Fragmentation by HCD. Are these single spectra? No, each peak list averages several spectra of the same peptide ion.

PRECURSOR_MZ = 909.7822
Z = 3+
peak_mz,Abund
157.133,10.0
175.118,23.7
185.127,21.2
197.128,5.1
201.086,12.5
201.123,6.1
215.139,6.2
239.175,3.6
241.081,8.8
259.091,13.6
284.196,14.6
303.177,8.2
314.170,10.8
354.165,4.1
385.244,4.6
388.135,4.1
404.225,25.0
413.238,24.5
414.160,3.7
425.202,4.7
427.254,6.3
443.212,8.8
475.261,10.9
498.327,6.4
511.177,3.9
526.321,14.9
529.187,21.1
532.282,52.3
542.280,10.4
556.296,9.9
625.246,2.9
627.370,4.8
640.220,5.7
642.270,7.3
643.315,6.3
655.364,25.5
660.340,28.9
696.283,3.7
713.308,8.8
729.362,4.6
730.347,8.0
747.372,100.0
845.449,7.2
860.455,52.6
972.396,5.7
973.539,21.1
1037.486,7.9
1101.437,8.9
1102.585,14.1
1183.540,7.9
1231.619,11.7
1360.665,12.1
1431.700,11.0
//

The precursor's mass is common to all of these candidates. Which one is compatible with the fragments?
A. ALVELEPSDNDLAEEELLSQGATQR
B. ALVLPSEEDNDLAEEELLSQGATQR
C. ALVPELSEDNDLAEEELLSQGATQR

Result: A, ALVELEPSDNDLAEEELLSQGATQR. A count of matched b and y ions gives 19 for A, 16 for B and 16 for C.

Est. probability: 99%
Ions assigned: a2 157.133, y1 175.118, b2 185.127, internal-AE 201.086, internal-LS 201.123, internal-EE-H2O 241.081, internal-EE 259.091, b3 284.196, y2 303.177, internal-LAE 314.170, a4 385.244, internal-EEE 388.135, y3 404.225, b4 413.238, internal-PSDN 414.160, internal-LAEE 443.212, y4 475.261, a5 498.327, b5 526.321, internal-PSDND 529.187, y5 532.282, a6 627.370, internal-PSDNDL 642.270, y6-NH3 643.315, b6 655.364, y6 660.340, y7-H2O 729.362, y7-NH3 730.347, y7 747.372, y8 860.455, y9 973.539, y10 1102.585, b11 1183.540, y11 1231.619, y12 1360.665, y13 1431.700